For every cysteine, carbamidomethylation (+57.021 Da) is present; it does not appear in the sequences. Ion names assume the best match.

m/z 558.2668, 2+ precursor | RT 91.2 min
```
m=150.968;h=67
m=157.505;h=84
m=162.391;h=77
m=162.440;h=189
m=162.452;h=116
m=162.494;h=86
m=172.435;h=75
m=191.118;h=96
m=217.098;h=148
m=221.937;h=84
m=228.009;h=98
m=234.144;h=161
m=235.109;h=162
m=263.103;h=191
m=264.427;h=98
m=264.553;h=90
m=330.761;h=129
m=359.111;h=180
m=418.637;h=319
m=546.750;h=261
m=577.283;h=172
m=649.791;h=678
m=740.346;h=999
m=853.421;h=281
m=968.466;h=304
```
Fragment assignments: 234.14 is y2, 577.28 is y5, 740.35 is y6, 853.42 is y7, 968.47 is y8, 263.10 is b2, 235.11 is a2
Potential peptides:
1. FDIYDIDSK [more likely than not]
2. FDLYDLDSK [less likely]
Leucine and isoleucine cannot be told apart here.
Neutral mass: 1114.519 Da

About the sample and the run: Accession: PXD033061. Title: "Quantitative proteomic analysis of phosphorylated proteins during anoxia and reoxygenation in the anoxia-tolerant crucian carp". The sample was sourced from Carassius carassius. Sample details: material: brain; extract: phosphopeptides (TiO2 enrichment). The proteins underwent trypsin digestion. Instrument | Q Exactive.